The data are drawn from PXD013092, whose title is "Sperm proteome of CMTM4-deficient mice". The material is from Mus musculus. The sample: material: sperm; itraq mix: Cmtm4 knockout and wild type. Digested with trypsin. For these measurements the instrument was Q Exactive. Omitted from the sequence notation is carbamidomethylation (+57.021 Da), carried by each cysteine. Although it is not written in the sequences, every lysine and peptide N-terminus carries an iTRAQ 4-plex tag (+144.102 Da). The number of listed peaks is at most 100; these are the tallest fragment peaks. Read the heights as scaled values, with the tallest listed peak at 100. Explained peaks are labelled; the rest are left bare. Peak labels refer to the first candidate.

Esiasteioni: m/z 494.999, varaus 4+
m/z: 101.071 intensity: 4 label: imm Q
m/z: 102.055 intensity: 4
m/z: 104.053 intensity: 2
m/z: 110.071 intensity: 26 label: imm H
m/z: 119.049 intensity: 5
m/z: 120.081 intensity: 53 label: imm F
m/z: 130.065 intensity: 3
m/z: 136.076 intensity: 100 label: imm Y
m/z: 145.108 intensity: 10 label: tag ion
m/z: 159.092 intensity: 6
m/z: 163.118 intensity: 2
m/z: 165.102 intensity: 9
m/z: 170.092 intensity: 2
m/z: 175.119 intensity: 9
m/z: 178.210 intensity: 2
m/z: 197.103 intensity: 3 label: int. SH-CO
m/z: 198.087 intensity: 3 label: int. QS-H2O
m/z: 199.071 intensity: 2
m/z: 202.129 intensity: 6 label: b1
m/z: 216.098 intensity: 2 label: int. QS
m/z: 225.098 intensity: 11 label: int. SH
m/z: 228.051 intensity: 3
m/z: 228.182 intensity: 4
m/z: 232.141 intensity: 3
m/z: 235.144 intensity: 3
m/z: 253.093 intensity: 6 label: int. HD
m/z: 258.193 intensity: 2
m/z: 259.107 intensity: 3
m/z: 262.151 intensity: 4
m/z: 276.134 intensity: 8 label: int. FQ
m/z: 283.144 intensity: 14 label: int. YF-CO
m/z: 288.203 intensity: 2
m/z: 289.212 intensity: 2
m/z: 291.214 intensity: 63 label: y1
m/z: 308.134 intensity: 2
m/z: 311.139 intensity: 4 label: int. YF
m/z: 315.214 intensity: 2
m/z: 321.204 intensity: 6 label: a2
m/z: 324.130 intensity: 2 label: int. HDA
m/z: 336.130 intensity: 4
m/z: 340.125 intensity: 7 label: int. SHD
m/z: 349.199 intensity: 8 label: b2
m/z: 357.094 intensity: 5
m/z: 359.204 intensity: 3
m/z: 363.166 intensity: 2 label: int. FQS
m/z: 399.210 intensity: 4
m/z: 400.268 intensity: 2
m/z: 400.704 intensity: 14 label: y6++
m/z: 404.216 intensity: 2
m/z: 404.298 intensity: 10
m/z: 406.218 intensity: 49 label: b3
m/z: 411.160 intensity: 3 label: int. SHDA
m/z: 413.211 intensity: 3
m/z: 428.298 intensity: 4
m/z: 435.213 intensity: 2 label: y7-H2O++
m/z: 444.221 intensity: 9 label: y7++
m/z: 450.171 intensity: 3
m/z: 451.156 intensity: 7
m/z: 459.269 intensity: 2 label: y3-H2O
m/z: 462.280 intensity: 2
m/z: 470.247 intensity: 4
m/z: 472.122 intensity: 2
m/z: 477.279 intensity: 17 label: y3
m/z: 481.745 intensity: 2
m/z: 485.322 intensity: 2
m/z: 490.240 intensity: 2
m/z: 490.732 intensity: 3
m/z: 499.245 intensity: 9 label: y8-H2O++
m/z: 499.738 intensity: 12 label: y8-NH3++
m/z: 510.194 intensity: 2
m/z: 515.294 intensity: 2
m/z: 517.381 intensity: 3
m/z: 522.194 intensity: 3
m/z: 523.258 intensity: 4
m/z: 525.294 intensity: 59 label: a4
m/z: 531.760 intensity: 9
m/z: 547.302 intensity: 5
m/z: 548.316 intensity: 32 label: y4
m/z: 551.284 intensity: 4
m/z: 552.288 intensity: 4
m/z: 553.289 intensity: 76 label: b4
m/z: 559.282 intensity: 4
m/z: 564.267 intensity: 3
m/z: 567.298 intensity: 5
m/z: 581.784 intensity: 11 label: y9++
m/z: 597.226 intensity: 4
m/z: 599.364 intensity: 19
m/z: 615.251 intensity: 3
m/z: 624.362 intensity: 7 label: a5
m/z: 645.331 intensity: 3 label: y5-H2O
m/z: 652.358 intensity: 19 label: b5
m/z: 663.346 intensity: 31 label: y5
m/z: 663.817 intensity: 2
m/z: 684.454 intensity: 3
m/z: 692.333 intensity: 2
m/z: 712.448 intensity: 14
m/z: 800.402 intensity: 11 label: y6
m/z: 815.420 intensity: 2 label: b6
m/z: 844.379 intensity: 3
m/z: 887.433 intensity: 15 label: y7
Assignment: GFGFVYFQSHDAADK
Match confidence: 99%
Modified residues: only the fixed ones | Chemical formula: C87[13C]6H129N21[15N]2O25 | Calculated mass: 1975.9672 Da | Explained intensity: 75% | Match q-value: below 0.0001 | From protein: Heterogeneous nuclear ribonucleoprotein A0 (Hnrnpa0, Q9CX86) | Protein positions: 140-154 | Organism: Mus musculus